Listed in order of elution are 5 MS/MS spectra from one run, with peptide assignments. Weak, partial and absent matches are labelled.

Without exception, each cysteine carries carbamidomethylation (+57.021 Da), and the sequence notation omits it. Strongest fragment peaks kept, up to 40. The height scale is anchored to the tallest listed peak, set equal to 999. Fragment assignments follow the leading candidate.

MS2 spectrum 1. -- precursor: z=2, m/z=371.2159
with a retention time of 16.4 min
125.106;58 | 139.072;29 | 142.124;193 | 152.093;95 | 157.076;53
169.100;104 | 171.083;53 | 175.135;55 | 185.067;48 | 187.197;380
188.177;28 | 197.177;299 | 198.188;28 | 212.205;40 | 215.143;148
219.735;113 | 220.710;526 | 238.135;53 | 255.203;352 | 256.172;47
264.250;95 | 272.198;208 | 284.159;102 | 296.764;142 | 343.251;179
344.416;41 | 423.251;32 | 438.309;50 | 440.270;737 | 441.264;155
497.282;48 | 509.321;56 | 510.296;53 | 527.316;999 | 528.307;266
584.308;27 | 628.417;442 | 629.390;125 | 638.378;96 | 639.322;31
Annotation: 440.27 [y4], 215.14 [b2], 284.16 [b3-H2O]
Rank 1: LTSPAPR, moderate, 80%

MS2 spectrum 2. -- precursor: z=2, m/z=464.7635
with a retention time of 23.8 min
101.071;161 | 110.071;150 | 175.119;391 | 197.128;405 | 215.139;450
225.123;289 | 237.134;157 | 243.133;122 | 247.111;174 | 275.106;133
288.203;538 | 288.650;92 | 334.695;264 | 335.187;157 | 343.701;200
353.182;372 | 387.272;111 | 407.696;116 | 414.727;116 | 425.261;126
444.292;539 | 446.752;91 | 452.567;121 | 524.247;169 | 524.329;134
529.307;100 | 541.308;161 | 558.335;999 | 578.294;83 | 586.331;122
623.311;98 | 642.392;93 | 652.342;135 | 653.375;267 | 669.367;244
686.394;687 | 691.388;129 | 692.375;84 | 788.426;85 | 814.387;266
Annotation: 175.12 [y1], 288.20 [y2], 387.27 [y3], 444.29 [y4], 558.34 [y5], 686.39 [y6], 343.70 [y6 2+], 243.13 [b2], 541.31 [y5-NH3], 669.37 [y6-NH3], 335.19 [y6-NH3 2+], 225.12 [b2-H2O], 353.18 [b3-H2O], 524.25 [b5-H2O], 623.31 [b6-H2O], 215.14 [a2], 101.07 [imm. Q]
Rank 1: ELQNGVIR, very high, 99%

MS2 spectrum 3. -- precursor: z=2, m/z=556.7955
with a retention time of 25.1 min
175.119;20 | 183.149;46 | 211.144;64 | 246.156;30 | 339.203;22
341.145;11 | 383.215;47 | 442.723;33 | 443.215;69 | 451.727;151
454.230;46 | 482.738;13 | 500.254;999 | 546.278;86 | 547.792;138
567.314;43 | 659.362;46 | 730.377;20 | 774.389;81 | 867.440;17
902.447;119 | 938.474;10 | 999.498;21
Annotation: 175.12 [y1], 246.16 [y2], 383.22 [y3], 546.28 [y4], 659.36 [y5], 774.39 [y6], 902.45 [y7], 451.73 [y7 2+], 999.50 [y8], 500.25 [y8 2+], 211.14 [b2], 339.20 [b3], 454.23 [b4], 567.31 [b5], 730.38 [b6], 867.44 [b7], 938.47 [b8], 442.72 [y7-H2O 2+], 443.22 [y7-NH3 2+], 183.15 [a2], 547.79 [p-H2O 2+], 341.15 [int(PQD)]
Rank 1: LPQDLYHAR, very high, 99%

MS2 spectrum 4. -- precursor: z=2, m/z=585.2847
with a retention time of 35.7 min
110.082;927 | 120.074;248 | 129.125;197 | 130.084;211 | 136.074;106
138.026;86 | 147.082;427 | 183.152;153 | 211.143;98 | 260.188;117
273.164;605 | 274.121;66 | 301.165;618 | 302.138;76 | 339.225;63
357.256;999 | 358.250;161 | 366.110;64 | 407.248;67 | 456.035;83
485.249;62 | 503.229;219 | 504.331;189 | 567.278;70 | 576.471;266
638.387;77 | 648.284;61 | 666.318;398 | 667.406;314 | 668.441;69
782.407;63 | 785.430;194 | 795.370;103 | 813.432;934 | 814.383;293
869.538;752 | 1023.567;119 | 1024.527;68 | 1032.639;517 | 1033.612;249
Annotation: 357.26 [y3], 782.41 [y6], 130.08 [y1-NH3], 503.23 [b8-H2O 2+], 136.07 [imm. Y]
Rank 1: HYSDYFPLK, high, 90%

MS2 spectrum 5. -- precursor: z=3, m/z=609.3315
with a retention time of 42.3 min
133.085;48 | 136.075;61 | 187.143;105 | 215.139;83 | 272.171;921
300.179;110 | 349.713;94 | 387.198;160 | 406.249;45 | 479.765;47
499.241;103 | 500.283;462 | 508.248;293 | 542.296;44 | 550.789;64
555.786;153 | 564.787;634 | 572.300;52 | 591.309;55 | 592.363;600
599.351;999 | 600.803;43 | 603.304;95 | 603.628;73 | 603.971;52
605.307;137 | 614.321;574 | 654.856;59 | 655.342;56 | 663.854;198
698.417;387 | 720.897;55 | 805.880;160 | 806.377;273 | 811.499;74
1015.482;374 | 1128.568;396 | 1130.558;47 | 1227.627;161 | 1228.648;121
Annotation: 272.17 [y2], 387.20 [y3], 500.28 [y4], 599.35 [y5], 300.18 [y5 2+], 698.42 [y6], 349.71 [y6 2+], 811.50 [y7], 215.14 [b2], 1015.48 [b9], 508.25 [b9 2+], 1128.57 [b10], 564.79 [b10 2+], 1227.63 [b11], 614.32 [b11 2+], 663.85 [b12 2+], 499.24 [b9-H2O 2+], 555.79 [b10-H2O 2+], 654.86 [b12-H2O 2+], 655.34 [b12-NH3 2+], 187.14 [a2], 136.08 [imm. Y]
Rank 1: TLNHVYGTELVVLDPR, high, 90%

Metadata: Sample details: run type: standard. Ion dissociation was performed by HCD. Material: synthetic peptides.